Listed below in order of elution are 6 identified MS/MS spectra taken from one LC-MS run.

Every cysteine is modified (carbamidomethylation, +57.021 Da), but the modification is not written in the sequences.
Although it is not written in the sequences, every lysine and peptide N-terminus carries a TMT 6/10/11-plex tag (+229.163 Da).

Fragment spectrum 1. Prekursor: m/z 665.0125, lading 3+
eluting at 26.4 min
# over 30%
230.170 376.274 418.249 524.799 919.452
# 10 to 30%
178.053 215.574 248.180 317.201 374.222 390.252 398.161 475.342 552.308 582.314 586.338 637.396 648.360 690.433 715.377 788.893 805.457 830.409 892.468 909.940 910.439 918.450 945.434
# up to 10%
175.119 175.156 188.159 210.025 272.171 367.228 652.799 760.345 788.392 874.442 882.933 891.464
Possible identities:
1. STPAEDDSRDSQVK - high, 99%
Elemental formula: C76[13C]8H139N21[15N]2O32 | Cleavages seen: 10 of 13 | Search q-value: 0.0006 | Measured neutral mass: 1992.016 Da | Stretches of unproven order: P3-A4, S8-R9, S11-Q12
Fragment matches: y1 376.274, y2 475.342, y4 690.433, y5 805.457, y7^2 524.799, y8^2 582.314, y12^2 788.392, b1 317.201, b2 418.249, b4 586.338, b5 715.377, b6 830.409, b7 945.434, a2 390.252, cleaved tag 230.170

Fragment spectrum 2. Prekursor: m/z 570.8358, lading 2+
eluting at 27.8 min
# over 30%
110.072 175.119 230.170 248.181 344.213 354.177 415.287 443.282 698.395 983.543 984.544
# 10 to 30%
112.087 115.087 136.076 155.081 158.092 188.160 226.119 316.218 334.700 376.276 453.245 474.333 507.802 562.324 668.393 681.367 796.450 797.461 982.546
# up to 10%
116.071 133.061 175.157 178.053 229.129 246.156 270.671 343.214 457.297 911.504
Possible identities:
1. NVPQQVAR - high, 99%
Elemental formula: C46[13C]4H86N15[15N]O14 | Cleavages seen: 6 of 7 | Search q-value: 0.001 | Measured neutral mass: 1139.657 Da | Stretches of unproven order: P3-Q4
Fragment matches: y1 175.119, y2 246.156, y6 698.395, y7 797.461, b1 344.213, b2 443.282, b4 668.393, b5 796.450, y1-NH3 158.092, y2-NH3 229.129, y6-NH3 681.367, a1 316.218, a2 415.287, prec-NH3^2 562.324, internal PQ 226.119, internal PQQ 354.177, internal VPQQ 453.245, imm R-NH3 112.087, cleaved tag 230.170

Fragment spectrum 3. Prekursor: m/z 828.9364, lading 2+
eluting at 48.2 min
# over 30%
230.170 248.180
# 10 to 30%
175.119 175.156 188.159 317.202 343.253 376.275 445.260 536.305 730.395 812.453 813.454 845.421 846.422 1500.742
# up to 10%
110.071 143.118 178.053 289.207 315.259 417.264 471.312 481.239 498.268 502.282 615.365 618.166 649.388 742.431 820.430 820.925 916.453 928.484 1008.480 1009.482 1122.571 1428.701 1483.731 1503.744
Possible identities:
1. SQGLDDYICK - high, 99%
Elemental formula: C66[13C]8H119N15[15N]2O23S | Cleavages seen: 9 of 9 | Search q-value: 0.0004 | Measured neutral mass: 1655.858 Da | Stretches of unproven order: none
Fragment matches: y1 376.275, y2 536.305, y3 649.388, y4 812.453, b1 317.202, b2 445.260, b3 502.282, b4 615.365, b5 730.395, b6 845.421, b7 1008.480, a1 289.207, a2 417.264, prec-NH3^2 820.430, cleaved tag 230.170, prec-NH3^2 13C 820.925, b7 13C 1009.482

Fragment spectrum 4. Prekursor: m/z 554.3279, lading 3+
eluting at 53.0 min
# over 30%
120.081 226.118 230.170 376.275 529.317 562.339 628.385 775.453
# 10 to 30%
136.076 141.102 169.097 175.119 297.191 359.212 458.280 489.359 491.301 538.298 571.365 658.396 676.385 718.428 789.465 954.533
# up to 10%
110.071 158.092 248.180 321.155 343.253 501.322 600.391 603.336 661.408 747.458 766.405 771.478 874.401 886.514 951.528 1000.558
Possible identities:
1. EVAVFPAGVADK - high, 99%
Elemental formula: C71[13C]8H127N15[15N]2O21 | Cleavages seen: 11 of 11 | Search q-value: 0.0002 | Measured neutral mass: 1659.962 Da | Stretches of unproven order: none
Fragment matches: y1 376.275, y2 491.301, y3 562.339, y4 661.408, y5 718.428, y6 789.465, y7 886.514, b1 359.212, b2 458.280, b3 529.317, b4 628.385, b5 775.453, b8 1000.558, a3 501.322, a4 600.391, a5 747.458, internal PA-CO 141.102, internal PA 169.097, internal PAG 226.118, imm F 120.081, cleaved tag 230.170

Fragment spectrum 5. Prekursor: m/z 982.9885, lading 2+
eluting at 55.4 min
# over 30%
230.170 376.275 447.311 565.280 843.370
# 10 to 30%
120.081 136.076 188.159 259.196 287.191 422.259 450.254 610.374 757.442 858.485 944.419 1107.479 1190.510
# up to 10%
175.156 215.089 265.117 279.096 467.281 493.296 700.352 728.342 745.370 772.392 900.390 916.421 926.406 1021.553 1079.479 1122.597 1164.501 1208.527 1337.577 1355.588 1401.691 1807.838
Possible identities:
1. GYDYDTYTFYAK - high, 99%
Elemental formula: C88[13C]8H131N15[15N]2O27 | Cleavages seen: 11 of 11 | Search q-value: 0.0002 | Measured neutral mass: 1963.962 Da | Stretches of unproven order: none
Fragment matches: y1 376.275, y2 447.311, y3 610.374, y4 757.442, y5 858.485, y6 1021.553, y7 1122.597, b1 287.191, b2 450.254, b3 565.280, b4 728.342, b5 843.370, b6 944.419, b7 1107.479, b8 1208.527, b9 1355.588, b6-H2O 926.406, b8-H2O 1190.510, b9-H2O 1337.577, a1 259.196, a2 422.259, a4 700.352, a6 916.421, a7 1079.479, internal TY 265.117, internal YD 279.096, imm F 120.081, imm Y 136.076, cleaved tag 230.170

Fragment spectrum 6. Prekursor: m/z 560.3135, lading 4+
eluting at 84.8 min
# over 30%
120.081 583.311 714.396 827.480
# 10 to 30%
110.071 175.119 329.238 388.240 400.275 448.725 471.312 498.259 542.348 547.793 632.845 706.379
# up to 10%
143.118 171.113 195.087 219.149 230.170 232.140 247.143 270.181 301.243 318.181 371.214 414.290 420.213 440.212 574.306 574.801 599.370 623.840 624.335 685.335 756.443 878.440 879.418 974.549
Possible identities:
1. VAAAGDLFVAVVGHQADGRR - high, 99%
Elemental formula: C95[13C]4H161N30[15N]O28 | Cleavages seen: 16 of 19 | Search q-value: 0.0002 | Measured neutral mass: 2237.225 Da | Stretches of unproven order: H14-Q15, A16-D17, G18-R19
Fragment matches: y1 175.119, y3 388.240, y5 574.306, y7^2 420.213, y8^2 448.725, y9^2 498.259, y10^2 547.793, y11^2 583.311, y12^2 632.845, y13^2 706.379, b1 329.238, b2 400.275, b3 471.312, b4 542.348, b5 599.370, b6 714.396, b7 827.480, b8 974.549, y3-NH3 371.214, y6-NH3 685.335, y8-H2O 878.440, y8-NH3 879.418, y8-NH3^2 440.212, y11-NH3^2 574.801, y12-H2O^2 623.840, y12-NH3^2 624.335, a1 301.243, internal VA-CO 143.118, internal VA 171.113, internal GH 195.087, internal FV-CO 219.149, internal FV 247.143, internal VAV 270.181, internal FVA 318.181, imm H 110.071, imm F 120.081, cleaved tag 230.170

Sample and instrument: Enzyme used for proteolysis: trypsin.